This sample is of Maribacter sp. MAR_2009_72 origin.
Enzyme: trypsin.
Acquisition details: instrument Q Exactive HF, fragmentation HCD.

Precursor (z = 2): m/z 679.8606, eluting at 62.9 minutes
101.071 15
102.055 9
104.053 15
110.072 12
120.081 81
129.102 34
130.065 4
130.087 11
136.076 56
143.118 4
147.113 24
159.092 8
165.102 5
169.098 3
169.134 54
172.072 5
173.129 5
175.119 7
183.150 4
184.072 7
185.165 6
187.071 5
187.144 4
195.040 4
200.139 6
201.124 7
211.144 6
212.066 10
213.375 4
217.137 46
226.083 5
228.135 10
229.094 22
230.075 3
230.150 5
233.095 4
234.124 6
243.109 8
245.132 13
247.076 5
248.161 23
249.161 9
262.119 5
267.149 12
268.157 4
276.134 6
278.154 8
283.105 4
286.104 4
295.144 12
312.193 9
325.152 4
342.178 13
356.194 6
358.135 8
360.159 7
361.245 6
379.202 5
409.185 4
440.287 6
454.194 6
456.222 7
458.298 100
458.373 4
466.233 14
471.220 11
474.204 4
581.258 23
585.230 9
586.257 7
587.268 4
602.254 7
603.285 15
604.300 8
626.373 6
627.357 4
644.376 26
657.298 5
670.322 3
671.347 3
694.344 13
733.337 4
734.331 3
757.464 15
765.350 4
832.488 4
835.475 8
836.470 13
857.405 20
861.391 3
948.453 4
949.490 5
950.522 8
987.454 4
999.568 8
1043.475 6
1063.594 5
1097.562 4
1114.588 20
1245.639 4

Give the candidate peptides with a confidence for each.
1. LMDNQLWPLTK	almost certain

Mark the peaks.
* 101.07 = imm. Q
* 104.05 = imm. M
* 129.10 = y1-H2O
* 130.09 = y1-NH3
* 147.11 = y1
* 159.09 = imm. W
* 217.14 = a2
* 230.15 = y2-H2O
* 245.13 = b2
* 248.16 = y2
* 312.19 = int PLT
* 356.19 = int NQL
* 358.14 = int DNQ
* 360.16 = b3
* 361.25 = y3
* 440.29 = y4-H2O
* 458.30 = y4
* 471.22 = int DNQL
* 474.20 = b4
* 585.23 = b5-NH3
* 602.25 = b5
* 626.37 = y5-H2O
* 627.36 = y5-NH3
* 644.38 = y5
* 671.35 = precursor-NH3++
* 757.46 = y6
* 999.57 = y8
* 1097.56 = y9-NH3
* 1114.59 = y9
* 1245.64 = y10
Probably mixed in: NNLNFFQNGEYIDSTMK, charge 3, m/z 678.98; its peaks: b2 229.09, y2 278.15, b3 342.18, y3 379.20, b4 456.22, y4 466.23, y5 581.26, b5 603.29, y6 694.34, y7 857.41, y9 1043.48